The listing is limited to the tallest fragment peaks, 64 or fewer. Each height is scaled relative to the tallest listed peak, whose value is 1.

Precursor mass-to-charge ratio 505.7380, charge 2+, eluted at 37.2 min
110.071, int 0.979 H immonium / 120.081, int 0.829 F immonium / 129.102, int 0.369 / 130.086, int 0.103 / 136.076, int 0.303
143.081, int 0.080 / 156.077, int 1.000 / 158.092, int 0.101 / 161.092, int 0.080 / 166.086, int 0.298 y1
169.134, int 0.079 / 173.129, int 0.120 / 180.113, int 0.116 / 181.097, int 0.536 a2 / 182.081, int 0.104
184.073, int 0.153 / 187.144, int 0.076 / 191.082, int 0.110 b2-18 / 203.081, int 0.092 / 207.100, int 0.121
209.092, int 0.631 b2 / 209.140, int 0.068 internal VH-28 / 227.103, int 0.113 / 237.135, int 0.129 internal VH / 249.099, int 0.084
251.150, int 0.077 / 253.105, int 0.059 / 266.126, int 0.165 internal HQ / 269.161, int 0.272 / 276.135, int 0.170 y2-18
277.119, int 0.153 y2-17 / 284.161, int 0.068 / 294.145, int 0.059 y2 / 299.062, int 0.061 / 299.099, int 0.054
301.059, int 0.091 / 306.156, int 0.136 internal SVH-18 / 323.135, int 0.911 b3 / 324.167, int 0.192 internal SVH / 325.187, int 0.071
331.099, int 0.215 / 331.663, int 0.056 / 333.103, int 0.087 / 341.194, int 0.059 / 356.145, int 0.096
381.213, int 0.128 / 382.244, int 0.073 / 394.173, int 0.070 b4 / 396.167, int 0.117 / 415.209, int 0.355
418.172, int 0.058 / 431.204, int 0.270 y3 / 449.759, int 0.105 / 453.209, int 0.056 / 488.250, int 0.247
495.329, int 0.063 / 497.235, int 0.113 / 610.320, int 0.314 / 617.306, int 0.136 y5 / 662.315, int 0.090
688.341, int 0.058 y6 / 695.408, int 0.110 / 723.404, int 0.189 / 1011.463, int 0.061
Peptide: (pyro)-QPNASVHQF [99%]
Modified residues: cyclisation to pyroglutamate on the N-terminus; Chemical formula: C45H63N13O14; Calculated monoisotopic mass: 1009.4617 Da; Error: -0.3 ppm; Share of listed intensity explained: 48%; Backbone bonds with an ion: 6 of 8; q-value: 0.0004; Protein: Protein unc-13 homolog B (UNC13B, O14795); Position in protein: 208-216; Residues whose order the peaks leave open: Q1-P2, S5-V6

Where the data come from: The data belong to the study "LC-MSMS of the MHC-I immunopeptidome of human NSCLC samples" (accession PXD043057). Sampled organism(s): Homo sapiens. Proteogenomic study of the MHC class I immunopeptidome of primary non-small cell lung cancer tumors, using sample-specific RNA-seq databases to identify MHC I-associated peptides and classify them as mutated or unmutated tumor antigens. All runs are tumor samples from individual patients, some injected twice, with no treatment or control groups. Sample details: material: lung tumor tissue; clinical group: non-small cell lung carcinoma; extract: MHC class I immunoprecipitation (W6/32), eluted peptides. Prep note: protease digestion skipped. Tandem mass spectra were obtained on orbitrap.